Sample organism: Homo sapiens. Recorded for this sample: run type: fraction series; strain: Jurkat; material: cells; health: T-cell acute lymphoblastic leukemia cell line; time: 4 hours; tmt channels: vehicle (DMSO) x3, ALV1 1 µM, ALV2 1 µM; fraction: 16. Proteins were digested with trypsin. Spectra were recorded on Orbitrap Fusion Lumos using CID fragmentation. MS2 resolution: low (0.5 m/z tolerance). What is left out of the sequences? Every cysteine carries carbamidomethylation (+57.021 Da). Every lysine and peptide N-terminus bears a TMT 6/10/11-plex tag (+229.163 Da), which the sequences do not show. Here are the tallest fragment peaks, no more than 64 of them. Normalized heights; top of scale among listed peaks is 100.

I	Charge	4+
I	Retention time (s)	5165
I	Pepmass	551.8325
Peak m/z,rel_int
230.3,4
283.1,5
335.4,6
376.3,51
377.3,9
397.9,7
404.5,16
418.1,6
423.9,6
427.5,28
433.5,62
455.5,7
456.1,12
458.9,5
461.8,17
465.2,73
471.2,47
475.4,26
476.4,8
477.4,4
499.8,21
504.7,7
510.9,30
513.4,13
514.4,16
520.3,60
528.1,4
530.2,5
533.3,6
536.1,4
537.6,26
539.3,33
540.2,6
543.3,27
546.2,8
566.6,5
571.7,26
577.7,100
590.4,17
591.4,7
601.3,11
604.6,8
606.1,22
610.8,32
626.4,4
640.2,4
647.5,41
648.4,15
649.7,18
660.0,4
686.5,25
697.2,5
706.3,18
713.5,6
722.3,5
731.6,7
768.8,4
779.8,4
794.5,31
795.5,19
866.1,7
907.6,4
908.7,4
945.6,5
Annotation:
376.3,y1 +K
475.4,y2 +V
590.4,y3 +D
647.5,y4 +G
794.5,y5 +F
907.6,y6 +L
513.4,b3 +LGL
335.4,b4^2+ +R
537.6,b8^2+
606.1,b9^2+ +H
404.5,b9^3+
649.7,b10^2+ +S
433.5,b10^3+
706.3,b11^2+ +L
471.2,b11^3+
779.8,b12^2+ +F
520.3,b12^3+
539.3,b13^3+ +G
577.7,b14^3+ +D
610.8,b15^3+ +V
908.7,a7
377.3,y1 iso1
476.4,y2 iso1
591.4,y3 iso1
648.4,y4 iso1
795.5,y5 iso1
Best candidate: LGLRPGIHHSLFGDVK
P(correct): 0.99
Mods: only the fixed ones
Molecular formula: C96[13C]8H168N26[15N]2O24
Intensity explained: 61%
Bonds covered: 10 of 15
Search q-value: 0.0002
Species: Homo sapiens
Neutral mass: 2203.301 Da
Order not shown by the fragments: L1-L3, P5-H8